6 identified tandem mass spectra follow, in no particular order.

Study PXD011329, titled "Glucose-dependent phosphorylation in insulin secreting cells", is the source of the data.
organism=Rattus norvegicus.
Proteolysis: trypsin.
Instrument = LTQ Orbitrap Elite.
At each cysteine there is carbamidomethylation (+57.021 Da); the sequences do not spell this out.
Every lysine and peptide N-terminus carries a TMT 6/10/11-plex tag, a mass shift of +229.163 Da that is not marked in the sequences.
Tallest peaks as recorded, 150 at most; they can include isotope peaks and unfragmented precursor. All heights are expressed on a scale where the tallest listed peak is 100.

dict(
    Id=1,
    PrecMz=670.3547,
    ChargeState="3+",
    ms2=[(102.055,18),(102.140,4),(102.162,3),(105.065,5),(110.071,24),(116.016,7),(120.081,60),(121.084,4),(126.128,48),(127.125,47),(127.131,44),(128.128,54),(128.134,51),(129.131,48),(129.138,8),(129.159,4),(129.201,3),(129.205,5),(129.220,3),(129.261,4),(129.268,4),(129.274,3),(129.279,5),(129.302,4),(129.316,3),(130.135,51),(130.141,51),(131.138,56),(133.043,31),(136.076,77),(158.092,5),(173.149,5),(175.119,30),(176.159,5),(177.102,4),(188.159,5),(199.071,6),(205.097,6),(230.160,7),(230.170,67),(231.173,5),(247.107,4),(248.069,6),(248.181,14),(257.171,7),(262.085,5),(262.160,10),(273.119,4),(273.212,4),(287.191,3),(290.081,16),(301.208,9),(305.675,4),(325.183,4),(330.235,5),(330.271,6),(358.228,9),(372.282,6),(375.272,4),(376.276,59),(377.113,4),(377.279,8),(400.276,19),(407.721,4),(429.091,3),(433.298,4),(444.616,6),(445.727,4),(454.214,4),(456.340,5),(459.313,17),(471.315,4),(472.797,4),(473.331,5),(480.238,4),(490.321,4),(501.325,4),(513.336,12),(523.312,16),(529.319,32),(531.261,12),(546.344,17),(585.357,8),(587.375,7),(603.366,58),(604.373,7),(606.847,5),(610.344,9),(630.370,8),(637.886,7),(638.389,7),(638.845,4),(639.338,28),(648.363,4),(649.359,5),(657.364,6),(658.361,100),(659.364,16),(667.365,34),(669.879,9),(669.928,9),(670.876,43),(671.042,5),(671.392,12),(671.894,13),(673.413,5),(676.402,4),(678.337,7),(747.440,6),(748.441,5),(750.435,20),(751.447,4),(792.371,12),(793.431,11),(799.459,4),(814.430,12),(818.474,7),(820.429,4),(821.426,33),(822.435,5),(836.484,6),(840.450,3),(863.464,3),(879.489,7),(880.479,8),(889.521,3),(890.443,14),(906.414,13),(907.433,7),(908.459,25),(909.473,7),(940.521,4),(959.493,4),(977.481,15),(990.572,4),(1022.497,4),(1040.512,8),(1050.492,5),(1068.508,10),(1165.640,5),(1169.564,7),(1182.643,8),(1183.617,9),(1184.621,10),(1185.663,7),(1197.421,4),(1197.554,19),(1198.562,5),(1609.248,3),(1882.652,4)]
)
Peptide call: EGDFNNLTAAAYHK
Est. probability: 0.99
Not ruled out: none
Annotated peaks: 102.055: immonium E; 110.071: immonium H; 120.081: immonium F; 121.084: immonium F 13C; 126.128: tag reporter; 127.125: tag reporter; 127.131: tag reporter; 128.128: tag reporter; 128.134: tag reporter; 129.131: tag reporter; 129.138: tag reporter; 130.135: tag reporter; 130.141: tag reporter; 131.138: tag reporter; 136.076: immonium Y; 230.170: cleaved tag; 231.173: cleaved tag 13C; 257.171: y2++; 376.276: y1+; 377.279: y1+ 13C; 513.336: y2+; 531.261: b3+; 657.364: y10-H2O++; 676.402: y3+; 678.337: b4+; 747.440: y4+; 748.441: y4+ 13C; 792.371: b5+; 818.474: y5+; 889.521: y6+; 906.414: b6+; 990.572: y7+

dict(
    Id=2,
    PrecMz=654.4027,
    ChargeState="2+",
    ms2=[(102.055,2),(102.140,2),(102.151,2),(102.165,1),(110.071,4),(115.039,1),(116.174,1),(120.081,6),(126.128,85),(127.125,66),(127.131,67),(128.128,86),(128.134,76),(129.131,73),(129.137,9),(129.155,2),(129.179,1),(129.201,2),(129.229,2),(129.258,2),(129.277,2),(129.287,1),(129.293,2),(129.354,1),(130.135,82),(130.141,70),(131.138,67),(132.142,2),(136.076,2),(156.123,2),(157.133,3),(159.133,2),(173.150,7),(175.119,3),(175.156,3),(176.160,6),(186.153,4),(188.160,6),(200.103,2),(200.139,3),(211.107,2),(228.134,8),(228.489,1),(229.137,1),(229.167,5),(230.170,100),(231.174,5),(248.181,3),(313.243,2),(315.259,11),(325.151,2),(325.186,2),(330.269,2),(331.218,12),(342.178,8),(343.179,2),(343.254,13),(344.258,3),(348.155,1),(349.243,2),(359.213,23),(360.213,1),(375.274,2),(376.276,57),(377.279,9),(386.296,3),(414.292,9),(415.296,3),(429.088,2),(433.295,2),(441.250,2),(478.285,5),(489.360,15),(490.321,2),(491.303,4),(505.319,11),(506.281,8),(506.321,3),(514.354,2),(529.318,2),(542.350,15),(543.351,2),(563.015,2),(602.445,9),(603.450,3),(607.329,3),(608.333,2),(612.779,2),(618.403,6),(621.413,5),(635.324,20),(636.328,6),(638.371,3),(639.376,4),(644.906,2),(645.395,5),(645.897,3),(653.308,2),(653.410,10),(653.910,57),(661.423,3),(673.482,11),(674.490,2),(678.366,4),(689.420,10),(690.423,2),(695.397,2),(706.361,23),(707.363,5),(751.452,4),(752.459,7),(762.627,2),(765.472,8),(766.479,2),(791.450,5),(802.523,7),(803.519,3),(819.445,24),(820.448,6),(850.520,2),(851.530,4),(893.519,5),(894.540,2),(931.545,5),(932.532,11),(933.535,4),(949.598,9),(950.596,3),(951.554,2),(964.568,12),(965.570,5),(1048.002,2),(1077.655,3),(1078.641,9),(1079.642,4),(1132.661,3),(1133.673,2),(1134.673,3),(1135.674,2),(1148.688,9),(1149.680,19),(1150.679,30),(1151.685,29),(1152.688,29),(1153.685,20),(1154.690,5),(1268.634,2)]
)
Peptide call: EFEALIK
Est. probability: 0.99
Not ruled out: none
Annotated peaks: 102.055: immonium E; 120.081: immonium F; 126.128: tag reporter; 127.125: tag reporter; 127.131: tag reporter; 128.128: tag reporter; 128.134: tag reporter; 129.131: tag reporter; 129.137: tag reporter; 130.135: tag reporter; 130.141: tag reporter; 131.138: tag reporter; 132.142: tag reporter 13C; 230.170: cleaved tag; 231.174: cleaved tag 13C; 331.218: a1+; 348.155: internal-FEA; 359.213: b1+; 360.213: b1+ 13C; 376.276: y1+; 377.279: y1+ 13C; 478.285: a2+; 489.360: y2+; 506.281: b2+; 602.445: y3+; 603.450: y3+ 13C; 607.329: a3+; 608.333: a3+ 13C; 635.324: b3+; 636.328: b3+ 13C; 645.395: precursor-H2O++; 645.897: precursor-H2O++ 13C; 673.482: y4+; 674.490: y4+ 13C; 678.366: a4+; 706.361: b4+; 707.363: b4+ 13C; 791.450: a5+; 802.523: y5+; 803.519: y5+ 13C; 819.445: b5+; 820.448: b5+ 13C; 932.532: b6+; 933.535: b6+ 13C; 949.598: y6+; 950.596: y6+ 13C

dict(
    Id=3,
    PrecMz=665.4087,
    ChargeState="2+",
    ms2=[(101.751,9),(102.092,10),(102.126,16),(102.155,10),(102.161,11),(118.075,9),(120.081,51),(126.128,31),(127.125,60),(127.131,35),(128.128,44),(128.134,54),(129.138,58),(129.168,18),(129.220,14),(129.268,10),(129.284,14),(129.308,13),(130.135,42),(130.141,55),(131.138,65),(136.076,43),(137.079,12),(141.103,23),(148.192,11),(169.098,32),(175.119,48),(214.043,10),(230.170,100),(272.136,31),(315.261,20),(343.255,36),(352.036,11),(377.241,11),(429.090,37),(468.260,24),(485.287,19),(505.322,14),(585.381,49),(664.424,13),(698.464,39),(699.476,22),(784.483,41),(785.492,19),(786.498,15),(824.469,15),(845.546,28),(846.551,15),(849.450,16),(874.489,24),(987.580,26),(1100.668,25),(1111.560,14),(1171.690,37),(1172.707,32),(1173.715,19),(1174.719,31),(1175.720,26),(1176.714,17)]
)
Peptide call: LLELFPVNR
Est. probability: 0.99
Not ruled out: none
Annotated peaks: 120.081: immonium F; 126.128: tag reporter; 127.125: tag reporter; 127.131: tag reporter; 128.128: tag reporter; 128.134: tag reporter; 129.138: tag reporter; 130.135: tag reporter; 130.141: tag reporter; 131.138: tag reporter; 175.119: y1+; 230.170: cleaved tag; 272.136: y2-NH3+; 315.261: a1+; 343.255: b1+; 468.260: y4-NH3+; 485.287: y4+; 585.381: b3+; 698.464: b4+; 845.546: b5+; 846.551: b5+ 13C; 874.489: y7+; 987.580: y8+

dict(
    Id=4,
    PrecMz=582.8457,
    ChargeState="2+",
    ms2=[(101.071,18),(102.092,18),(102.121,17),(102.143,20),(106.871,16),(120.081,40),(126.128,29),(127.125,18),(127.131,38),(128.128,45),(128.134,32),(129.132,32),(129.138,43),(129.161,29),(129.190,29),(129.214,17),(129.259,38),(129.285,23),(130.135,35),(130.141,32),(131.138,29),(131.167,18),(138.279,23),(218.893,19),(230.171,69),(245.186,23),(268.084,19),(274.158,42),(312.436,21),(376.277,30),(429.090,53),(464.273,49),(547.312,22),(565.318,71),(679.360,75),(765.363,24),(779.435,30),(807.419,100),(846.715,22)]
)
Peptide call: SFTNQIIL
Est. probability: 0.98
Not ruled out: none
Annotated peaks: 101.071: immonium Q; 120.081: immonium F; 126.128: tag reporter; 127.125: tag reporter; 127.131: tag reporter; 128.128: tag reporter; 128.134: tag reporter; 129.132: tag reporter; 129.138: tag reporter; 130.135: tag reporter; 130.141: tag reporter; 131.138: tag reporter; 230.171: cleaved tag; 245.186: y2+; 464.273: b2+; 547.312: b3-H2O+; 565.318: b3+; 679.360: b4+; 807.419: b5+

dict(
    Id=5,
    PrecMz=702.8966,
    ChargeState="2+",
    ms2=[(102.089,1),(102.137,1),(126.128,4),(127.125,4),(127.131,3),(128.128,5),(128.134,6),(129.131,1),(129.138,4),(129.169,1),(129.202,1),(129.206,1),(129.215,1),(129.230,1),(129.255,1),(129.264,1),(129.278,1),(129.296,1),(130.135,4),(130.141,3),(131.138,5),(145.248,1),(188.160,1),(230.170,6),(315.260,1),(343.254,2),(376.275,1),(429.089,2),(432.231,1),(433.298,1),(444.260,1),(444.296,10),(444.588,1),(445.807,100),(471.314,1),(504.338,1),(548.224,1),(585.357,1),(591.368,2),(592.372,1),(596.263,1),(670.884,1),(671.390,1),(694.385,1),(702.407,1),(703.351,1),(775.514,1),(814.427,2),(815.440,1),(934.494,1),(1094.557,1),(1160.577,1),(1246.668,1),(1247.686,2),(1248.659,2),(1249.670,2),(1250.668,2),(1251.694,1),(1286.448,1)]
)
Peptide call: LQNNDSAGK
Est. probability: 0.90
Not ruled out: none
Annotated peaks: 126.128: tag reporter; 127.125: tag reporter; 127.131: tag reporter; 128.128: tag reporter; 128.134: tag reporter; 129.131: tag reporter; 129.138: tag reporter; 130.135: tag reporter; 130.141: tag reporter; 131.138: tag reporter; 230.170: cleaved tag; 315.260: a1+; 343.254: b1+; 376.275: y1+; 433.298: y2+; 471.314: b2+; 504.338: y3+; 585.357: b3+; 591.368: y4+; 592.372: y4+ 13C; 694.385: precursor-NH3++; 814.427: b5+

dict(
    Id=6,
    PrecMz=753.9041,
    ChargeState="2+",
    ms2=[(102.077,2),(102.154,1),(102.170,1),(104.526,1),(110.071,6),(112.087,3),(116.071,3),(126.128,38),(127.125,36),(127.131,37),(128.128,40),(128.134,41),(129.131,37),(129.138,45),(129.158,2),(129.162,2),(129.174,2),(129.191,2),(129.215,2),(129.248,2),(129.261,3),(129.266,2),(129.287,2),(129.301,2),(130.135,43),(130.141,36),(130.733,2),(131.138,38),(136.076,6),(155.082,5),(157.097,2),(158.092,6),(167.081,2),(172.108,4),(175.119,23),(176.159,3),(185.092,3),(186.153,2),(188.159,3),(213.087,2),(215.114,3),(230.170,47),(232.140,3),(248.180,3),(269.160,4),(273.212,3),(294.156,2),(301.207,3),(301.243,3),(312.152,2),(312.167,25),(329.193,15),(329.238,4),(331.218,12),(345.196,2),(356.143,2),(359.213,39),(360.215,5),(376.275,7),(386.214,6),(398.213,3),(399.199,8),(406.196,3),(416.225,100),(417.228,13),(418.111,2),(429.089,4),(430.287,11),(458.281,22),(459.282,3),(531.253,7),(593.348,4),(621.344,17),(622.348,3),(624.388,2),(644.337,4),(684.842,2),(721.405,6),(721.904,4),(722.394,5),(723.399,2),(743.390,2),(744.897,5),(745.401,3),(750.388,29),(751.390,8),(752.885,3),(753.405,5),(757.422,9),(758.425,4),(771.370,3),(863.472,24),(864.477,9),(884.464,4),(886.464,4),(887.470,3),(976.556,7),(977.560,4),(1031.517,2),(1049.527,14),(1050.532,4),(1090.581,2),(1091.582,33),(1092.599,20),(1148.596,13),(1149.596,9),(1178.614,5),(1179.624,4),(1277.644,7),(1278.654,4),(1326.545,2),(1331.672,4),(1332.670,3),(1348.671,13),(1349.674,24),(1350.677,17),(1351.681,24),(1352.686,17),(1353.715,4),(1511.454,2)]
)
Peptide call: EVYELLDSPGR
Est. probability: 0.99
Not ruled out: none
Annotated peaks: 112.087: immonium R-NH3; 126.128: tag reporter; 127.125: tag reporter; 127.131: tag reporter; 128.128: tag reporter; 128.134: tag reporter; 129.131: tag reporter; 129.138: tag reporter; 130.135: tag reporter; 130.141: tag reporter; 131.138: tag reporter; 136.076: immonium Y; 155.082: internal-PG; 157.097: internal-SP-CO; 158.092: y1-NH3+; 167.081: internal-SP-H2O; 175.119: y1+; 185.092: internal-SP; 215.114: y2-NH3+; 230.170: cleaved tag; 232.140: y2+; 312.167: y3-NH3+; 329.193: y3+; 331.218: a1+; 359.213: b1+; 360.215: b1+ 13C; 398.213: y4-H2O+; 399.199: y4-NH3+; 406.196: internal-YEL; 416.225: y4+; 417.228: y4+ 13C; 430.287: a2+; 458.281: b2+; 459.282: b2+ 13C; 531.253: y5+; 593.348: a3+; 621.344: b3+; 622.348: b3+ 13C; 644.337: y6+; 722.394: a4+; 723.399: a4+ 13C; 744.897: precursor-H2O++; 745.401: precursor-H2O++ 13C; 750.388: b4+; 751.390: b4+ 13C; 757.422: y7+; 758.425: y7+ 13C; 863.472: b5+; 864.477: b5+ 13C; 886.464: y8+; 887.470: y8+ 13C; 976.556: b6+; 977.560: b6+ 13C; 1031.517: y9-H2O+; 1049.527: y9+; 1050.532: y9+ 13C; 1091.582: b7+; 1148.596: y10+; 1149.596: y10+ 13C; 1178.614: b8+; 1179.624: b8+ 13C